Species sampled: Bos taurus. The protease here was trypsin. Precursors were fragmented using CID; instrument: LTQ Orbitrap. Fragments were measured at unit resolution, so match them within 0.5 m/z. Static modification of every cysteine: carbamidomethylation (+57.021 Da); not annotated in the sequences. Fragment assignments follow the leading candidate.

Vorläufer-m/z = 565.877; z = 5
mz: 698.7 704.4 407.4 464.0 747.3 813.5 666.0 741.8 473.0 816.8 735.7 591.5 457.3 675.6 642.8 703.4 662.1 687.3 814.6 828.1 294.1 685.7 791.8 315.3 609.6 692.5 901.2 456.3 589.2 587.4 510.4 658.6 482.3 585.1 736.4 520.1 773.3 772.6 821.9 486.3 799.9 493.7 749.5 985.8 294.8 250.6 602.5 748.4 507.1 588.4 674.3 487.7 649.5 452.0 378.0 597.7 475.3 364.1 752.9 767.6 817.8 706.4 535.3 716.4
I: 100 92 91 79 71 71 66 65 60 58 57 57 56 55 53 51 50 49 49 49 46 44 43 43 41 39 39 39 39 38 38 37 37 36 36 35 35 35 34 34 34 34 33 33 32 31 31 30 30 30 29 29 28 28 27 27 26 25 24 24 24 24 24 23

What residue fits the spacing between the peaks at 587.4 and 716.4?
The residue matching the gap of 129.0 is glutamate (E), residue mass 129.0.

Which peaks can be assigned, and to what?
587.4 y5
716.4 y6
813.5 y7
799.9 b14^2
685.7 b12^2 or y18^3

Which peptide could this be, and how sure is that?
KSEEQIGETHETTKLETAPESHSEK
How sure: high, 99%
Other contenders: none in contention

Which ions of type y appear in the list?
y5, y6 and y7.

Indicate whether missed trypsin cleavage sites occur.
2, located after K1 and K14.

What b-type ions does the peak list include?
b14.

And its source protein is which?
Ankyrin 2 (ANK2, A0AAA9T728), residues 2301 to 2325.